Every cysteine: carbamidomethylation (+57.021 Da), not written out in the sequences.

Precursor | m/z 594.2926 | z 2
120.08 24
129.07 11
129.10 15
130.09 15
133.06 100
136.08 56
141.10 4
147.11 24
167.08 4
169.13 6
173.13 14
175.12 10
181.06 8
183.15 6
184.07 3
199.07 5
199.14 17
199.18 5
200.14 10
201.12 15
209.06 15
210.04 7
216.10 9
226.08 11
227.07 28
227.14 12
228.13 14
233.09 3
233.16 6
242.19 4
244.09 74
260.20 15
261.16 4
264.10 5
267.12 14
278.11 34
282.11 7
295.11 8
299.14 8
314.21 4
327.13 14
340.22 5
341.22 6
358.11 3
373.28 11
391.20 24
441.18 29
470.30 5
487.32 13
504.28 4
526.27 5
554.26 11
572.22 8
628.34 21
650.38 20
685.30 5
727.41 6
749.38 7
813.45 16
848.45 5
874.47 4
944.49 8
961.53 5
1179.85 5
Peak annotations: 147.11 [y1] | 260.20 [y2] | 373.28 [y3] | 487.32 [y4] | 650.38 [y5] | 813.45 [y6] | 944.49 [y7] | 244.09 [b2] | 129.10 [y1-H2O] | 130.09 [y1-NH3] | 242.19 [y2-H2O] | 470.30 [y4-NH3] | 226.08 [b2-H2O] | 227.07 [b2-NH3] | 358.11 [b3-NH3] | 216.10 [a2] | 341.22 [NLL internal] | 391.20 [YNL internal] | 441.18 [YYN internal] | 504.28 [YNLL internal] | 554.26 [YYNL internal] | 572.22 [MYYN internal] | 136.08 [immonium Y]
Candidates: {"DQMYYNLLK": "very strong, 99%"}
Mass error: +1.2 ppm
Matched intensity: 47%
Backbone bonds with an ion: 7 of 8
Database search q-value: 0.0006
Protein's organism: Homo sapiens
Stretches of unproven order: D1-Q2

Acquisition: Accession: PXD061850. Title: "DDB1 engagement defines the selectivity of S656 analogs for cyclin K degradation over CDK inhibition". Sample from Homo sapiens. The sample: strain: OCI-AML5; material: cells. Digest: trypsin. Spectra from Q Exactive HF, fragmentation method HCD.